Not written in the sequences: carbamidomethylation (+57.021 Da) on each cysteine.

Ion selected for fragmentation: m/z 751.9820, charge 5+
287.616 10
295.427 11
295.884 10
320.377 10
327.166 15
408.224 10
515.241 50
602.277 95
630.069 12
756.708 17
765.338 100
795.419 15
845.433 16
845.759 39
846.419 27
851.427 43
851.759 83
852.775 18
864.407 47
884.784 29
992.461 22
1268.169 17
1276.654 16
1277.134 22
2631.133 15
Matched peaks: 515.241 -> y5, 602.277 -> y6, 765.338 -> y7, 864.407 -> y8, 992.461 -> y9, 851.427 -> b23³⁺, 327.166 -> b4-H2O, 851.759 -> b23³⁺ iso1
Proposed peptides:
1. AATTVEHLAIQCHWSQR[Label:13C(6)15N(4)]PAVIGDVLQVYSGSEGR[Label:13C(6)15N(4)] - low

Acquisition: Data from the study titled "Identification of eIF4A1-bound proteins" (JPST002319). Taxonomy: Homo sapiens. Sample conditions: strain: HEK293; material: cells; extract: streptavidin pulldown; silac mix: light naive cells vs heavy SBP-tagged eIF4A1-expressing cells. Digested with trypsin. The instrument was Q Exactive.